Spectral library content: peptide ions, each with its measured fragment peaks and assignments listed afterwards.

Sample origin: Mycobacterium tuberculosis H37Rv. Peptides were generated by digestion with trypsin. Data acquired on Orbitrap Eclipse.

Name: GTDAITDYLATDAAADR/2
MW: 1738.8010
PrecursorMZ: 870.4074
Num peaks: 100
119.049 20
120.081 3
126.090 3
127.087 3
133.061 8
136.076 10 imm Y
142.507 3
143.082 4 internal AA
147.113 4
157.133 4
159.076 3 b2
175.119 19 y1
180.888 3
181.133 3
181.656 11
187.828 3
196.825 3
198.124 6
200.140 3
203.142 3
226.119 31
226.155 5
226.980 3
228.099 3
256.094 15 b3-H2O
264.104 4
274.104 20 b3
280.203 6
290.148 3 y2
300.122 3
300.157 4 internal DAI
300.193 8
301.191 3
314.137 3
317.147 11 a4
325.188 19
327.130 8 b4-H2O
339.205 3
344.149 3
345.141 41 b4
361.180 4 y3
369.179 4
377.334 3
381.178 4
394.204 3
401.206 4 internal TDAI
412.221 6
413.207 6
430.231 12 a5
432.220 5 y4
440.215 5 b5-H2O
446.185 4
458.224 11 b5
477.244 3
495.261 5
500.604 4
503.260 27 y5
507.886 4
530.233 4
533.222 5
544.007 9
558.335 6
564.280 4
618.291 13 y6
643.192 4
652.050 8
674.295 4 b7
689.380 5
698.386 5
706.892 23
719.334 24 y7
746.340 4
766.344 5
790.371 52 y8
852.432 8
860.958 8
861.452 17
881.360 8
900.515 28
903.460 35 y9
936.442 5
1001.567 6
1003.567 5
1031.564 6
1060.533 5
1066.520 41 y10
1088.598 23
1089.602 24
1130.623 5
1181.546 37 y11
1187.664 18
1188.665 20
1243.644 12
1282.594 100 y12
1289.607 4
1388.693 4
1395.678 14 y13
1412.784 23
1413.779 23
1415.807 4
Certainty: 0.99

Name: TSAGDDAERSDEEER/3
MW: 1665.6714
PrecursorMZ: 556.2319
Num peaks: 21
126.371 6
129.103 5
143.082 6
161.092 16 a2
171.076 10 b2-H2O
175.119 10 y1
181.655 12
181.671 8
189.087 8 b2
304.161 15 y2
367.829 9
425.749 9
479.333 10
560.749 25 y9^2
617.286 25
618.267 20 y10^2
675.772 8 y11^2
704.287 64 y12^2
739.806 100 y13^2
774.816 10
783.322 42 y14^2
Certainty: 0.99